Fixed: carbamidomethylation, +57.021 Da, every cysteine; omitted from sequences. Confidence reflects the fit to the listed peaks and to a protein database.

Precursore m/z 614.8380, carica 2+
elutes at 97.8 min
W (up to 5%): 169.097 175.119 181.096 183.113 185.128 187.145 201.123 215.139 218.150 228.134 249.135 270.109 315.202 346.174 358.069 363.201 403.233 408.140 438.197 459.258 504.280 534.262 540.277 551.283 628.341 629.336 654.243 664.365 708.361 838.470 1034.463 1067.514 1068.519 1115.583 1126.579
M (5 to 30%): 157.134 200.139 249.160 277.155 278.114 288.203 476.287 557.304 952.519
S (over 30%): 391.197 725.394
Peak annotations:
169.097: int(PA)
175.119: y1
200.139: int(NI-CO)
228.134: int(NI)
249.160: a2
270.109: int(PGD)
277.155: b2
278.114: int(YN)
288.203: y2
363.201: y7(2+)
391.197: b3
403.233: y3
438.197: int(PAPGD)
476.287: a4
504.280: b4
540.277: y5-NH3
551.283: int(PAPGDI)
557.304: y5
628.341: y6
708.361: y7-NH3
725.394: y7
838.470: y8
952.519: y9
1115.583: y10
Top candidate: IYNIPAPGDIR
Confidence: 99%
Competing matches: none
Elemental formula: C56H89N15O16
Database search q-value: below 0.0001
Protein: Putative gluconeogenesis factor (aq_778, O66974)
Residues: 52-62
Protein's organism: Aquifex aeolicus
Neutral mass: 1227.661 Da

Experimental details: Organism(s): Aquifex aeolicus. Conditions of this sample: strain: VF5; material: cells; medium: SME mineral medium with H2/CO2 and thiosulfate; time: late exponential phase; extract: soluble fraction. Digestion protease: trypsin. Spectra were recorded on Q Exactive using HCD fragmentation.